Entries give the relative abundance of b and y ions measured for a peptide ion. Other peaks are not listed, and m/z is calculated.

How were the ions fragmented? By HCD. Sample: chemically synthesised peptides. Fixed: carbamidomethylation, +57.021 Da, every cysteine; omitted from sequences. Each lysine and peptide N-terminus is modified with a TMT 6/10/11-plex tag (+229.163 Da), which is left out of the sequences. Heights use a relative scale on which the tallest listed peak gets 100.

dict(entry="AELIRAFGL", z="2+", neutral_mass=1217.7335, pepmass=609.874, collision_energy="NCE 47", peak_list=[
    (132.102,11,"y1"),
    (189.123,14,"y2"),
    (301.207,21,"b1"),
    (336.192,3,"y3"),
    (406.763,13,"b5^2"),
    (430.250,81,"b2"),
    (442.282,2,"b6^2"),
    (543.334,100,"b3"),
    (544.327,16,"b8^2"),
    (563.330,9,"y5"),
    (656.418,25,"b4"),
    (676.414,10,"y6"),
    (789.498,9,"y7"),
    (918.541,3,"y8")
])

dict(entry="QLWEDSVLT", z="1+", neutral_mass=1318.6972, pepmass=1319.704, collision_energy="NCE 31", peak_list=[
    (358.229,52,"b1"),
    (471.313,56,"b2"),
    (657.392,34,"b3"),
    (786.435,35,"b4"),
    (901.462,100,"b5"),
    (988.494,83,"b6"),
    (1087.562,53,"b7"),
    (1200.646,34,"b8")
])

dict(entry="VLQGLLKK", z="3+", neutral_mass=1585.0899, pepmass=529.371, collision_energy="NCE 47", peak_list=[
    (329.239,100,"b1"),
    (367.270,2,"y2^2"),
    (376.276,59,"y1"),
    (423.812,5,"y3^2"),
    (442.323,40,"b2"),
    (480.355,3,"y4^2"),
    (508.865,10,"y5^2"),
    (570.381,21,"b3"),
    (572.895,9,"y6^2"),
    (605.918,2,"b7^2"),
    (627.403,27,"b4"),
    (629.437,15,"y7^2"),
    (733.534,8,"y2"),
    (740.487,17,"b5"),
    (846.618,5,"y3"),
    (853.571,8,"b6"),
    (959.702,2,"y4"),
    (1016.723,7,"y5"),
    (1144.782,2,"y6")
])

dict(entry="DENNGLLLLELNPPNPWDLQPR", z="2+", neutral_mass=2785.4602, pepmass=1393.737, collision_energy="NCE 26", peak_list=[
    (272.172,38,"y2"),
    (345.197,12,"b1"),
    (513.314,62,"y4"),
    (872.431,25,"b6"),
    (911.473,25,"y7"),
    (985.515,25,"b7"),
    (1098.599,25,"b8"),
    (1211.683,25,"b9"),
    (1219.622,100,"y10"),
    (1221.642,12,"y21^2"),
    (1333.665,25,"y11"),
    (1340.726,25,"b10"),
    (1446.749,12,"y12"),
    (1453.810,25,"b11"),
    (1567.853,50,"b12")
])

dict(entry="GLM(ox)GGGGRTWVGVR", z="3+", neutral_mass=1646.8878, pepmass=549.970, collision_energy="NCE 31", peak_list=[
    (175.119,100,"y1"),
    (274.187,2,"y2"),
    (287.192,6,"b1"),
    (331.209,22,"y3"),
    (359.206,2,"y6^2"),
    (400.276,15,"b2"),
    (430.277,24,"y4"),
    (465.767,3,"y8^2"),
    (466.253,20,"b8^2"),
    (494.278,4,"y9^2"),
    (516.777,6,"b9^2"),
    (522.789,6,"y10^2"),
    (547.311,8,"b3"),
    (551.299,15,"y11^2"),
    (609.816,14,"b10^2"),
    (616.357,29,"y5"),
    (624.817,2,"y12^2"),
    (659.350,19,"b11^2"),
    (661.354,6,"b5"),
    (687.861,56,"b12^2"),
    (717.404,41,"y6"),
    (737.395,57,"b13^2"),
    (775.397,4,"b7")
])

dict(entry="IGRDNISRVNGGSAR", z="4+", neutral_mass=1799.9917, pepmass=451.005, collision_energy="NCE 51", peak_list=[
    (167.098,1,"y3^2"),
    (175.119,100,"y1"),
    (246.156,20,"y2"),
    (278.692,10,"b3^2"),
    (333.188,16,"y3"),
    (336.206,37,"b4^2"),
    (343.254,29,"b1"),
    (381.226,4,"b8^3"),
    (390.210,13,"y4"),
    (393.227,47,"b5^2"),
    (400.276,24,"b2"),
    (408.725,3,"y8^2"),
    (447.231,36,"y5"),
    (449.769,6,"b6^2"),
    (452.241,12,"y9^2"),
    (471.270,3,"b11^3"),
    (493.285,11,"b7^2"),
    (508.783,4,"y10^2"),
    (561.274,32,"y6"),
    (565.805,4,"y11^2"),
    (623.318,4,"y12^2"),
    (660.342,19,"y7"),
    (671.404,2,"b4"),
    (701.369,3,"y13^2"),
    (785.447,2,"b5")
])

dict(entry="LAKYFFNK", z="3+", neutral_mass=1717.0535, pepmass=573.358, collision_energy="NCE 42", peak_list=[
    (343.254,100,"b1"),
    (376.276,89,"y1"),
    (386.278,45,"b3^2"),
    (414.291,62,"b2"),
    (467.810,33,"b4^2"),
    (490.319,69,"y2"),
    (541.344,39,"b5^2"),
    (614.878,11,"b6^2"),
    (637.387,66,"y3"),
    (652.892,16,"y6^2"),
    (671.900,18,"b7^2"),
    (688.411,43,"y7^2"),
    (771.549,9,"b3"),
    (784.456,45,"y4"),
    (934.613,9,"b4"),
    (947.519,32,"y5"),
    (1081.681,5,"b5")
])

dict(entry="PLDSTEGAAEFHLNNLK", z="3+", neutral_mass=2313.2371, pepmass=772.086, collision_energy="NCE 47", peak_list=[
    (327.223,4,"b1"),
    (376.276,87,"y1"),
    (440.307,32,"b2"),
    (489.360,27,"y2"),
    (555.334,100,"b3"),
    (603.403,19,"y3"),
    (642.366,27,"b4"),
    (717.446,29,"y4"),
    (743.414,24,"b5"),
    (830.530,16,"y5"),
    (872.456,23,"b6"),
    (929.478,53,"b7"),
    (967.589,3,"y6"),
    (1000.515,35,"b8"),
    (1071.552,19,"b9"),
    (1200.595,18,"b10"),
    (1347.663,2,"b11")
])

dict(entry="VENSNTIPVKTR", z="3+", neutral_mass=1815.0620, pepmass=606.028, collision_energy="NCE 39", peak_list=[
    (175.119,28,"y1"),
    (276.167,6,"y2"),
    (317.216,1,"y3^2"),
    (329.239,24,"b1"),
    (415.276,59,"y5^2"),
    (458.281,24,"b2"),
    (471.819,9,"y6^2"),
    (522.342,6,"y7^2"),
    (572.324,24,"b3"),
    (579.364,3,"y8^2"),
    (622.880,4,"y9^2"),
    (633.424,4,"y3"),
    (659.356,27,"b4"),
    (679.901,8,"y10^2"),
    (732.493,5,"y4"),
    (744.423,15,"y11^2"),
    (770.959,3,"b10^2"),
    (773.399,34,"b5"),
    (821.482,12,"b11^2"),
    (829.546,100,"y5"),
    (874.447,30,"b6"),
    (942.630,5,"y6"),
    (987.531,7,"b7"),
    (1043.677,4,"y7"),
    (1157.720,2,"y8"),
    (1244.752,2,"y9"),
    (1358.795,1,"y10"),
    (1487.838,1,"y11")
])

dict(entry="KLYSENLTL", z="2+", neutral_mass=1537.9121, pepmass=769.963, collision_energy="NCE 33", peak_list=[
    (233.150,11,"y2"),
    (475.807,5,"b4^2"),
    (540.329,20,"b5^2"),
    (587.428,4,"b1"),
    (597.350,100,"b6^2"),
    (653.892,82,"b7^2"),
    (700.512,3,"b2"),
    (704.416,54,"b8^2"),
    (863.576,3,"b3"),
    (950.608,2,"b4"),
    (1079.650,4,"b5"),
    (1193.693,7,"b6"),
    (1306.777,3,"b7")
])

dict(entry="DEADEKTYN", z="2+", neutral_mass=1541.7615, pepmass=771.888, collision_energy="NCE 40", peak_list=[
    (133.061,4,"y1"),
    (345.197,82,"b1"),
    (474.240,47,"b2"),
    (545.277,24,"b3"),
    (573.806,22,"b6^2"),
    (624.330,19,"b7^2"),
    (660.304,100,"b4"),
    (705.861,15,"b8^2"),
    (754.430,15,"y4"),
    (789.346,43,"b5"),
    (883.472,19,"y5"),
    (998.499,5,"y6"),
    (1069.536,6,"y7")
])

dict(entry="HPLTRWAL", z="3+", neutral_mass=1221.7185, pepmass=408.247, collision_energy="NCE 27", peak_list=[
    (132.102,11,"y1"),
    (184.118,15,"b1^2"),
    (203.139,2,"y2"),
    (232.645,4,"b2^2"),
    (289.187,5,"b3^2"),
    (367.229,100,"b1"),
    (417.761,7,"b5^2"),
    (428.756,47,"y7^2"),
    (464.282,1,"b2"),
    (510.801,5,"b6^2"),
    (545.319,5,"y4"),
    (546.319,18,"b7^2"),
    (577.366,1,"b3"),
    (646.367,69,"y5"),
    (759.451,26,"y6"),
    (856.504,10,"y7")
])

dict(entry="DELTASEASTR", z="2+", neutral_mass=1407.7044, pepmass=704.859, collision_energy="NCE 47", peak_list=[
    (175.119,97,"y1"),
    (276.167,16,"y2"),
    (345.197,90,"b1"),
    (363.199,11,"y3"),
    (434.236,50,"y4"),
    (474.240,100,"b2"),
    (563.278,3,"y5"),
    (587.324,49,"b3"),
    (650.310,8,"y6"),
    (688.371,41,"b4"),
    (721.348,9,"y7"),
    (759.409,25,"b5"),
    (822.395,6,"y8"),
    (846.441,15,"b6"),
    (935.479,7,"y9"),
    (975.483,6,"b7"),
    (1046.520,4,"b8"),
    (1064.522,12,"y10")
])